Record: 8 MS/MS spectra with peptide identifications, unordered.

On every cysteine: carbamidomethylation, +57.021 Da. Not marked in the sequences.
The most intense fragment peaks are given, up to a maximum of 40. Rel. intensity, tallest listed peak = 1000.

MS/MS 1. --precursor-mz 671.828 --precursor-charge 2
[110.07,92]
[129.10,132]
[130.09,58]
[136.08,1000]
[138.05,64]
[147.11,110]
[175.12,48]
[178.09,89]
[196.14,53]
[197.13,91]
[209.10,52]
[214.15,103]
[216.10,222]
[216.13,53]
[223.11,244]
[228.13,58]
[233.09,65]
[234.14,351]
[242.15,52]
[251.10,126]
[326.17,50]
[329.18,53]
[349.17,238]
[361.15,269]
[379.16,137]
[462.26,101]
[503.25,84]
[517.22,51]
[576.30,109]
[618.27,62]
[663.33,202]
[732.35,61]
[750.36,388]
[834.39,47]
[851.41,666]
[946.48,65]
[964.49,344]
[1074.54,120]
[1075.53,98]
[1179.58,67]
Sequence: YSQLTSSNLDSK
Reliability: very strong, 99%
Alternative assignments: none in contention
Chemical formula: C56H91N15O23
Fragment annotation:
  136.08 Y immonium
  851.41 y8
  750.36 y7
  234.14 y2
  964.49 y9
  361.15 b3-H2O
  223.11 a2
  349.17 y3
  216.10 internal SQ
  663.33 y6
  379.16 b3
  129.10 y1-H2O
  251.10 b2
  1074.54 y10-H2O
  147.11 y1
  576.30 y5
  214.15 internal QL-CO
  462.26 y4
  1075.53 y10-NH3
  1179.58 y11
  233.09 b2-H2O
  946.48 y9-H2O
  732.35 y7-H2O
  130.09 y1-NH3
  228.13 internal NL
  329.18 internal SQL
  216.13 y2-H2O
  242.15 internal QL
  834.39 y8-NH3

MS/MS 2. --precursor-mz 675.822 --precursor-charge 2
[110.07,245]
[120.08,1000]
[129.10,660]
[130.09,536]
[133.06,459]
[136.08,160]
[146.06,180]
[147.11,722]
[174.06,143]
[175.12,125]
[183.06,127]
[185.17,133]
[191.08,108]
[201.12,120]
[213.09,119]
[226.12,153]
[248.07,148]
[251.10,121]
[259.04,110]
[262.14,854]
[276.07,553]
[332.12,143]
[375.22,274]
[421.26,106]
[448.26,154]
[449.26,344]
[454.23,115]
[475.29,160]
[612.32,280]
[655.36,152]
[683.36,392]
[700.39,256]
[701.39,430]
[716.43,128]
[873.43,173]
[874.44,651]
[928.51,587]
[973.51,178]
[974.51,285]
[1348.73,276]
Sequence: DCFPDLQTQVK
Reliability: very strong, 99%
Alternative assignments: none in contention
Chemical formula: C58H91N15O20S
Fragment annotation:
  120.08 F immonium
  147.11 y1
  129.10 y1-H2O
  928.51 y8
  276.07 b2
  130.09 y1-NH3
  475.29 y4
  248.07 a2
  716.43 y6
  454.23 internal PDLQ

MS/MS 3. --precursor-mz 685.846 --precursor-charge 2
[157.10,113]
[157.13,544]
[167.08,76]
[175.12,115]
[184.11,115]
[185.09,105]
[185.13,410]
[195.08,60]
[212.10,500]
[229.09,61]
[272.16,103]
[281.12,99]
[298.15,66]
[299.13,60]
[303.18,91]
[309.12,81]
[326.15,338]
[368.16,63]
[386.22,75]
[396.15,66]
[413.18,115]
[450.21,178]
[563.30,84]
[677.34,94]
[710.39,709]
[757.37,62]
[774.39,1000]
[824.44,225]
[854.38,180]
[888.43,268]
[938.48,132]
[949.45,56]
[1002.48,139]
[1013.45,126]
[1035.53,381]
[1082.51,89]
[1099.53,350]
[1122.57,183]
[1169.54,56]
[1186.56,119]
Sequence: AISPNNPNIM(ox)QR
Reliability: very strong, 99%
Alternative assignments: none in contention
Chemical formula: C56H95N19O19S
From protein: Vacuolar protein sorting-associated protein 26 (LOC118277035, A0A2H1WUD2)
Fragment annotation:
  774.39 y6
  710.39 y6-CH4SO
  157.13 a2
  212.10 internal PN
  185.13 b2
  1035.53 y9-CH4SO
  1099.53 y9
  326.15 internal PNN
  888.43 y7
  824.44 y7-CH4SO
  1122.57 y10-CH4SO
  450.21 y3
  1002.48 y8
  938.48 y8-CH4SO
  1186.56 y10
  175.12 y1
  413.18 internal SPNN
  184.11 internal PN-CO
  157.10 internal SP-CO
  185.09 internal SP
  272.16 b3
  281.12 internal SPN-H2O
  677.34 y5
  303.18 y2
  1082.51 y9-NH3
  563.30 y4
  167.08 internal SP-H2O
  386.22 y3-CH4SO
  757.37 y6-NH3
  229.09 internal NN
  299.13 internal SPN
  1169.54 y10-NH3

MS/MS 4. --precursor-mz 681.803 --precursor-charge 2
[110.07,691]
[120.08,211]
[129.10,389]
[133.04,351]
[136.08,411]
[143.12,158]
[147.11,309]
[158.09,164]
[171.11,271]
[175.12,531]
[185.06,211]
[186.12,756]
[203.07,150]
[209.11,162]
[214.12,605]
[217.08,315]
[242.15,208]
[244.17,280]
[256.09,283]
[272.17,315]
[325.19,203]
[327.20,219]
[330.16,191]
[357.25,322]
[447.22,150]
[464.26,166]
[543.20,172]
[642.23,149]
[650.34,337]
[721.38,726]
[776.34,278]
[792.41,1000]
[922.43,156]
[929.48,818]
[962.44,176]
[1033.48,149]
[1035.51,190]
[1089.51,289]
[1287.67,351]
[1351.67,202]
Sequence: DSACHAAWAFAR
Reliability: very strong, 99%
Alternative assignments: none in contention
Chemical formula: C59H83N19O17S
Fragment annotation:
  792.41 y7
  929.48 y8
  721.38 y6
  110.07 H immonium
  175.12 y1
  133.04 C(cam) immonium
  650.34 y5
  1089.51 y9
  256.09 b3-H2O
  185.06 b2-H2O
  120.08 F immonium
  464.26 y4
  158.09 y1-NH3
  209.11 internal HA
  203.07 b2
  642.23 b6

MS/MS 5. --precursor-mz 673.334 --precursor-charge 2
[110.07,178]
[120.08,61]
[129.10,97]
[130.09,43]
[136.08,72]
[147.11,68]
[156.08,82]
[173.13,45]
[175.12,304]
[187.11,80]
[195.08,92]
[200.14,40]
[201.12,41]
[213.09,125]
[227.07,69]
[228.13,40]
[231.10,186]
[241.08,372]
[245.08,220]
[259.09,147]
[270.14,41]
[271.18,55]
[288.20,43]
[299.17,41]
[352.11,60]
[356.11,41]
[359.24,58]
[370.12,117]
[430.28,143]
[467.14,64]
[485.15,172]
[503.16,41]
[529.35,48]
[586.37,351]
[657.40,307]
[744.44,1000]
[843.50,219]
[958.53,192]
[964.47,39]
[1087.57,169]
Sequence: EEEDVSAGVAAIR
Reliability: very strong, 99%
Alternative assignments: none in contention
Chemical formula: C55H92N16O23
Fragment annotation:
  744.44 y8
  241.08 b2-H2O
  586.37 y6
  657.40 y7
  175.12 y1
  245.08 internal ED
  843.50 y9
  958.53 y10
  231.10 a2
  485.15 b4-H2O
  1087.57 y11
  259.09 b2
  430.28 y4
  370.12 b3-H2O
  187.11 internal VS
  227.07 internal ED-H2O
  359.24 y3
  271.18 y2-NH3
  529.35 y5
  288.20 y2
  299.17 internal AGVA
  503.16 b4
  228.13 internal AGV

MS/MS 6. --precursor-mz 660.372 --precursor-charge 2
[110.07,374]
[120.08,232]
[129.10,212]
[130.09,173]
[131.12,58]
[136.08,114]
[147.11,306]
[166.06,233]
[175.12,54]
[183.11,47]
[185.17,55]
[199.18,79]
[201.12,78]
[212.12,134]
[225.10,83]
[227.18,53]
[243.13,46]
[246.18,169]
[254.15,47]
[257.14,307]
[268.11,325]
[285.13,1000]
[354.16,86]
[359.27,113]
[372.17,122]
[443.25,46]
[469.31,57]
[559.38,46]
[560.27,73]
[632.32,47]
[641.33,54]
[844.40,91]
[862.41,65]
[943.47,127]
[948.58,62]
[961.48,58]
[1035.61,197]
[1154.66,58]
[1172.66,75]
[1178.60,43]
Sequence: FHSFIETVLVK
Reliability: very strong, 99%
Alternative assignments: none in contention
Chemical formula: C64H98N14O16
Fragment annotation:
  285.13 b2
  110.07 H immonium
  257.14 a2
  147.11 y1
  120.08 F immonium
  129.10 y1-H2O
  1035.61 y9
  130.09 y1-NH3
  246.18 y2
  943.47 b8-H2O
  372.17 b3
  359.27 y3
  844.40 b7-H2O
  354.16 b3-H2O
  225.10 internal HS
  201.12 internal TV
  1172.66 y10
  862.41 b7
  948.58 y8
  1154.66 y10-H2O
  961.48 b8
  632.32 b5
  183.11 internal TV-H2O
  243.13 internal IE
  559.38 y5
  443.25 internal IETV

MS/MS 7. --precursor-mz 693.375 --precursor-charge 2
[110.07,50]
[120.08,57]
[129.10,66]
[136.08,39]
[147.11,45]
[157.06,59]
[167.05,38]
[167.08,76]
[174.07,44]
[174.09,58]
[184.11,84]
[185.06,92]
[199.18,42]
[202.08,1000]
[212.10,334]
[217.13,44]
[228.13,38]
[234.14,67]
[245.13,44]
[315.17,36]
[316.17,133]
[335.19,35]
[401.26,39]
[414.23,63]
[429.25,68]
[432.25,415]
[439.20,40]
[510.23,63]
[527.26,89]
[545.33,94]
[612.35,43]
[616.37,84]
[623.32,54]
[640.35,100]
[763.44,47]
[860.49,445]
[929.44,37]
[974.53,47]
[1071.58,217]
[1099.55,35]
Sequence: SNIPNPFALPTSK
Reliability: very strong, 99%
Alternative assignments: none in contention
Chemical formula: C63H100N16O19
From protein: Syntaxin-18 (SFRICE_002473, A0A2H1VLK1)
Fragment annotation:
  202.08 b2
  860.49 y8
  432.25 y4
  212.10 internal PN
  1071.58 y10
  316.17 internal PFA
  640.35 internal PNPFAL
  545.33 y5
  185.06 b2-NH3
  527.26 internal PNPFA
  616.37 y6
  184.11 internal PN-CO
  429.25 internal PFAL
  234.14 y2
  129.10 y1-H2O
  414.23 y4-H2O
  174.09 a2
  120.08 F immonium
  623.32 b6
  974.53 y9
  763.44 y7
  147.11 y1
  245.13 internal PF
  217.13 internal PF-CO
  228.13 internal NI
  315.17 b3
  335.19 y3

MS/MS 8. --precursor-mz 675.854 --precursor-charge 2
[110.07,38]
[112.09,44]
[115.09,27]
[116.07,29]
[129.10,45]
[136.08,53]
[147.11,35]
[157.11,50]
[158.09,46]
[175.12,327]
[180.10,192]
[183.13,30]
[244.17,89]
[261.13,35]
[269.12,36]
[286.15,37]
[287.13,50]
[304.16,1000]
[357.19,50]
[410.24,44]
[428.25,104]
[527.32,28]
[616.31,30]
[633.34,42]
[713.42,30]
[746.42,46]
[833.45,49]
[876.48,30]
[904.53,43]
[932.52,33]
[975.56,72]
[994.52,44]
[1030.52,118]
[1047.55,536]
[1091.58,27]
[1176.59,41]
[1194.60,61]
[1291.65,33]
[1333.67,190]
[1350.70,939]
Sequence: RAEYLLSVDER
Reliability: very strong, 99%
Alternative assignments: none in contention
Chemical formula: C58H95N17O20
Fragment annotation:
  304.16 y2
  1350.70 precursor
  1047.55 b9
  175.12 y1
  1030.52 b9-NH3
  1194.60 y10
  136.08 Y immonium
  287.13 y2-NH3
  157.11 y1-H2O
  357.19 b3
  833.45 b7
  746.42 b6
  158.09 y1-NH3
  112.09 R-NH3 immonium
  994.52 y8
  904.53 a8
  633.34 b5
  1176.59 b10
  286.15 y2-H2O
  932.52 b8
  616.31 b5-NH3

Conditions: Species listed for the study: Spodoptera frugiperda and Trichoplusia ni. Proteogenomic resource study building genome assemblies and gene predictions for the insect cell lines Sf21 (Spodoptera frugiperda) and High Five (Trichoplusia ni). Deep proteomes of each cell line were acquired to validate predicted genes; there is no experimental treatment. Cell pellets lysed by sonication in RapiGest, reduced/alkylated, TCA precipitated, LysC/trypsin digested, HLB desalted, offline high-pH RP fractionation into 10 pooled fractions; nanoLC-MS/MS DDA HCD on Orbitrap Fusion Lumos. The protein sample was treated with trypsin for digestion. These are deconvoluted peaks, so an ion of higher charge, the precursor included, can appear at its 1+ m/z.